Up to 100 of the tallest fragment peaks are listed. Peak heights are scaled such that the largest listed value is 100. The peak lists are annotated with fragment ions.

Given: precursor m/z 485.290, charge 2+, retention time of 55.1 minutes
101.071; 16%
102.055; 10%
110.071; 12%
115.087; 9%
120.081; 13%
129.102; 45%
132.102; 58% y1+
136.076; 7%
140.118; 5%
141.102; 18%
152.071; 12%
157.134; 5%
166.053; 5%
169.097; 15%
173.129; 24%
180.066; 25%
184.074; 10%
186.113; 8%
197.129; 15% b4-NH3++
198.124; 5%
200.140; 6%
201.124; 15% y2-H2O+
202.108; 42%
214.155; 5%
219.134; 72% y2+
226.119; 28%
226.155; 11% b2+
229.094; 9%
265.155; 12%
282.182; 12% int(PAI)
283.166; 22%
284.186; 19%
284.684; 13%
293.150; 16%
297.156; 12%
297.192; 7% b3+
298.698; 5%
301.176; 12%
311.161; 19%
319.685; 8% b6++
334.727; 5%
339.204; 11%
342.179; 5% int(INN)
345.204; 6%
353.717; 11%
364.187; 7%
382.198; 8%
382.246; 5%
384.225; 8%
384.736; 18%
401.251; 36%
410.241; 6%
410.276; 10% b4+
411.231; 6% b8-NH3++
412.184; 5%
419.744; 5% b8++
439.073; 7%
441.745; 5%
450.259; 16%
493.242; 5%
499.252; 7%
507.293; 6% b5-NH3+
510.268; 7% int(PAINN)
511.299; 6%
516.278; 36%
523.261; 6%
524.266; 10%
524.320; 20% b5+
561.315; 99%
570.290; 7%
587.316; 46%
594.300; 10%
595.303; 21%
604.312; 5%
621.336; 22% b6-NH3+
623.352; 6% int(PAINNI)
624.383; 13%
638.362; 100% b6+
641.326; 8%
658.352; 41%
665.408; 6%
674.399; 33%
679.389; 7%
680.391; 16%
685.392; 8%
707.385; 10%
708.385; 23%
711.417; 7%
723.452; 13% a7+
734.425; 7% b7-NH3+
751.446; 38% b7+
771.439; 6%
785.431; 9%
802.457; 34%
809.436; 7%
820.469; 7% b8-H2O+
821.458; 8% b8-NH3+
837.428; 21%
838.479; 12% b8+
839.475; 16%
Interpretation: KPAINNISL - high
Monoisotopic mass: 968.5655 Da
Backbone bonds with an ion: 7 of 8
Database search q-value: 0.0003
Protein: Alkaline ceramidase 2 (ACER2, Q5QJU3)
Location: 143-151

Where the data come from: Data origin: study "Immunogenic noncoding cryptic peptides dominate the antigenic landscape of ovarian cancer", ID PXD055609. The sample was obtained from Homo sapiens. The sample: clinical group: metastatic ovarian cancer; extract: HLA class I immunopeptidome. The peptides under study were measured in the absence of a protease digestion step. The spectra come from Orbitrap Eclipse, and fragmentation was by HCD.